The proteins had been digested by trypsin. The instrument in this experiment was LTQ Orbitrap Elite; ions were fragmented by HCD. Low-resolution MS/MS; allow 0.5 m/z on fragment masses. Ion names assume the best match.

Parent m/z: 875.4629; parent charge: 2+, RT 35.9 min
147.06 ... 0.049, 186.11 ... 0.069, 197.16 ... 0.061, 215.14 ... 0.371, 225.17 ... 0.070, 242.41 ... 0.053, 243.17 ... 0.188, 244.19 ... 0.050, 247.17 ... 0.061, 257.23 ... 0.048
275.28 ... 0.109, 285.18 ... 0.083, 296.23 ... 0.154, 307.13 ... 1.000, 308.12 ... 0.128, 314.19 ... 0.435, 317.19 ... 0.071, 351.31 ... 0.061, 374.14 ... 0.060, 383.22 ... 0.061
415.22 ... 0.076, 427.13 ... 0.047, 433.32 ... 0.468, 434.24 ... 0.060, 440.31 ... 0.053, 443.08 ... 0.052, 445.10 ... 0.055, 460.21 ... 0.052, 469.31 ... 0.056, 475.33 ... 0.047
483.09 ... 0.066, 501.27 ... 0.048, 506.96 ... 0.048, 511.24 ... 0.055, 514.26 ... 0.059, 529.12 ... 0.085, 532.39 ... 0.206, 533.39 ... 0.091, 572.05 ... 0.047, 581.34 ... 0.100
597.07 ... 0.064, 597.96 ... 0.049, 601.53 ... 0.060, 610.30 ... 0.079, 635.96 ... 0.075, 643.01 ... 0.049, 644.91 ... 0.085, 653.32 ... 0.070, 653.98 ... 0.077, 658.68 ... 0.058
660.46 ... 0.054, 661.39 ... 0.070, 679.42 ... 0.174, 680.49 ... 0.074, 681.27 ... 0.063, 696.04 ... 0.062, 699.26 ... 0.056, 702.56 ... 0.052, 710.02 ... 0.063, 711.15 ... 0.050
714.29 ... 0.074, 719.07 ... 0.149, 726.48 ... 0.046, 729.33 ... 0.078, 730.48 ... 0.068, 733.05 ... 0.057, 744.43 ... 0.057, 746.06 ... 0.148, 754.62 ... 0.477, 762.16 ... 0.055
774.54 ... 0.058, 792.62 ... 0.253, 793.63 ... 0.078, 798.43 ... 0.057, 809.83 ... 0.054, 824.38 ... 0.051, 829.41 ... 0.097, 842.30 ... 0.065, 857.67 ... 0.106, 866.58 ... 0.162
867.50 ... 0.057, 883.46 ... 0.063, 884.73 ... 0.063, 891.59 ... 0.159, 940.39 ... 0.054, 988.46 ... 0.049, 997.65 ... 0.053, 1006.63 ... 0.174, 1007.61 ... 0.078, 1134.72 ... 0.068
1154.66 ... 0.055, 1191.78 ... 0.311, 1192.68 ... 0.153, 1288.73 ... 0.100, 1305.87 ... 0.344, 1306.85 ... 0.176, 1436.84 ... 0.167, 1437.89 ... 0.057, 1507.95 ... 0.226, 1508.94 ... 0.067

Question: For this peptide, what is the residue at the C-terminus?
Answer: Lysine, symbol K.

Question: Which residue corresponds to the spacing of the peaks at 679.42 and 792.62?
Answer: The peaks are 113.20 apart, matching leucine or isoleucine (L/I) with residue mass 113.08.

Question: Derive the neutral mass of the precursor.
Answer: 1748.911 Da, obtained as 2 × (m/z − 1.00728).

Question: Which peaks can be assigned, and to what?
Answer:
147.06 y1
215.14 a2
225.17 b2-H2O
243.17 b2
257.23 y2-H2O
275.28 y2
296.23 b3-H2O
314.19 b3
415.22 y4-H2O
433.32 y4
434.24 y4 M+1
532.39 y5
533.39 y5 M+1
661.39 y6-H2O
679.42 y6
680.49 y6 M+1
719.07 y13(2+)
726.48 b7-H2O
744.43 b7
754.62 y14(2+)
774.54 y7-H2O
792.62 y7
793.63 y7 M+1
842.30 b8-NH3
866.58 p-H2O(2+)
891.59 y8
940.39 b9-H2O
1006.63 y9
1007.61 y9 M+1
1134.72 y10
1191.78 y11
1192.68 y11 M+1
1288.73 y12-NH3
1305.87 y12
1306.85 y12 M+1
1436.84 y13
1437.89 y13 M+1
1507.95 y14
1508.94 y14 M+1

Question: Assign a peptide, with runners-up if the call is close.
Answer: EIAMNGQDVLFVGTKK
Certainty: secure

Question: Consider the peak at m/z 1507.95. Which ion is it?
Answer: You are looking at y14 at m/z 1507.95, which corresponds to the last 14 residues (AMNGQDVLFVGTKK), charge 1+.

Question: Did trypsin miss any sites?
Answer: The enzyme failed to cut after K15, giving a count of 1.

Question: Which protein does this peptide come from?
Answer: Small ribosomal subunit protein uS2 (rpsB, B8I6D2, Ruminiclostridium cellulolyticum), residues 59 to 74.

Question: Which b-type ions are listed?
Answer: b2, b3 and b7.